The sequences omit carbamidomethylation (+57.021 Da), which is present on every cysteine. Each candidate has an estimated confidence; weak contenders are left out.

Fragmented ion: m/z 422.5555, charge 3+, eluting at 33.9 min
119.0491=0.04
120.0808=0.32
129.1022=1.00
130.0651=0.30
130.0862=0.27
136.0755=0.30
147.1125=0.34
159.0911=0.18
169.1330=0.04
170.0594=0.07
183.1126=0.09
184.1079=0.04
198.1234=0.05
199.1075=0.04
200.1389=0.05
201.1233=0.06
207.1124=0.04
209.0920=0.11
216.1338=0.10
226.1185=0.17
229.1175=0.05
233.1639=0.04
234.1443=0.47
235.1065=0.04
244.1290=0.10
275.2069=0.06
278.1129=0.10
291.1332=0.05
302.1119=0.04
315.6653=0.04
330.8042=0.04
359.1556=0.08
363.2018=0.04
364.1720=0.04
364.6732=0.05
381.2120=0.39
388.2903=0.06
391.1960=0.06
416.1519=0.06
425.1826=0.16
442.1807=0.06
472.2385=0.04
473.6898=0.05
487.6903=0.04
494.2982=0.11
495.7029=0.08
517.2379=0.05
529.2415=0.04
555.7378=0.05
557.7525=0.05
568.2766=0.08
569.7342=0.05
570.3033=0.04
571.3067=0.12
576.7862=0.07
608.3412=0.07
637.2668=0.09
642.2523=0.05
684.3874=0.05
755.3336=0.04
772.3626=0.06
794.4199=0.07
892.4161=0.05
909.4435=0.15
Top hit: LDKDWNIFSK
Probability correct: 0.99
Modified residues: none
Molecular formula: C59H88N14O17
Precursor error: -0.4 ppm
Intensity explained: 60%
Bonds covered: 9 of 9
Protein match: Macrophage colony-stimulating factor 1 (CSF1, P09603)
Position in protein: 160-169
Order taken from the database: none
Peaks accounted for:
119.0491=0.04 "n/a"
120.0808=0.32 "F immonium"
129.1022=1.00 "y1-H2O+"
130.0651=0.30 "n/a"
130.0862=0.27 "y1-NH3+"
136.0755=0.30 "n/a"
147.1125=0.34 "y1+"
159.0911=0.18 "W immonium"
169.1330=0.04 "n/a"
170.0594=0.07 "n/a"
183.1126=0.09 "n/a"
184.1079=0.04 "n/a"
198.1234=0.05 "n/a"
199.1075=0.04 "n/a"
200.1389=0.05 "n/a"
201.1233=0.06 "a2+"
207.1124=0.04 "internal FS-CO"
209.0920=0.11 "n/a"
216.1338=0.10 "y2-H2O+"
226.1185=0.17 "n/a"
229.1175=0.05 "b2+"
233.1639=0.04 "n/a"
234.1443=0.47 "y2+"
235.1065=0.04 "internal FS"
244.1290=0.10 "internal DK"
275.2069=0.06 "n/a"
278.1129=0.10 "n/a"
291.1332=0.05 "n/a"
302.1119=0.04 "internal DW"
315.6653=0.04 "n/a"
330.8042=0.04 "n/a"
359.1556=0.08 "internal DKD"
363.2018=0.04 "y3-H2O+"
364.1720=0.04 "n/a"
364.6732=0.05 "n/a"
381.2120=0.39 "y3+"
388.2903=0.06 "n/a"
391.1960=0.06 "n/a"
416.1519=0.06 "n/a"
425.1826=0.16 "n/a"
442.1807=0.06 "n/a"
472.2385=0.04 "b4+"
473.6898=0.05 "n/a"
487.6903=0.04 "n/a"
494.2982=0.11 "y4+"
495.7029=0.08 "n/a"
517.2379=0.05 "n/a"
529.2415=0.04 "internal DWNI"
555.7378=0.05 "n/a"
557.7525=0.05 "n/a"
568.2766=0.08 "y9-NH3++"
569.7342=0.05 "n/a"
570.3033=0.04 "n/a"
571.3067=0.12 "n/a"
576.7862=0.07 "y9++"
608.3412=0.07 "y5+"
637.2668=0.09 "n/a"
642.2523=0.05 "n/a"
684.3874=0.05 "n/a"
755.3336=0.04 "b6-NH3+"
772.3626=0.06 "b6+"
794.4199=0.07 "y6+"
892.4161=0.05 "y7-NH3+"
909.4435=0.15 "y7+"

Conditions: The biological material was derived from Homo sapiens. The sample: material: urine; clinical group: healthy; extract: protein fraction (ultrafiltration retentate, digested); fraction: fraction 6; method: LC-MS/MS, Q Exactive. Fragmentation used: HCD.